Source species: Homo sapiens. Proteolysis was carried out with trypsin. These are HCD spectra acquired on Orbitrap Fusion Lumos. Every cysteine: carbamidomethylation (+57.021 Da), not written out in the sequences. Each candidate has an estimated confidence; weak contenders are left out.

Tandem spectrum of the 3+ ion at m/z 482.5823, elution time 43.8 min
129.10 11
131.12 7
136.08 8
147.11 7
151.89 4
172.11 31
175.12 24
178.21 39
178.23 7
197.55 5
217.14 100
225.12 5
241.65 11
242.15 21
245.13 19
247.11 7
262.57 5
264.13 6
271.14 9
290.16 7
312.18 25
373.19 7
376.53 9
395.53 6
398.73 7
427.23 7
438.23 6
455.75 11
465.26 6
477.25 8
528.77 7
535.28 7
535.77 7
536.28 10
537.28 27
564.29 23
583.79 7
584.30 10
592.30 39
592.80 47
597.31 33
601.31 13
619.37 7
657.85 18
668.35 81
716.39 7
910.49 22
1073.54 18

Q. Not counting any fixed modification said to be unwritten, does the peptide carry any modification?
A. Yes, specifically a diglycine remnant of ubiquitin on K5.

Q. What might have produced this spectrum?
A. MLQYK(gg)ADGIHR (99%)

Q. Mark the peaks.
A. immonium Y = 136.08, y1 = 175.12, a2 = 217.14, y4 2+ = 241.65, int LQ = 242.15, b2 = 245.13, y2 = 312.18, b3 = 373.19, y7 2+ = 455.75, y4-NH3 = 465.26, int YK(gg)A = 477.25, y8-NH3 2+ = 528.77, y8 2+ = 537.28, y9-H2O 2+ = 592.30, y9-H2O 2+ isotope = 592.80, y5 = 597.31, y9 2+ = 601.31, y10 2+ = 657.85, y6 = 668.35, y7 = 910.49, y8 = 1073.54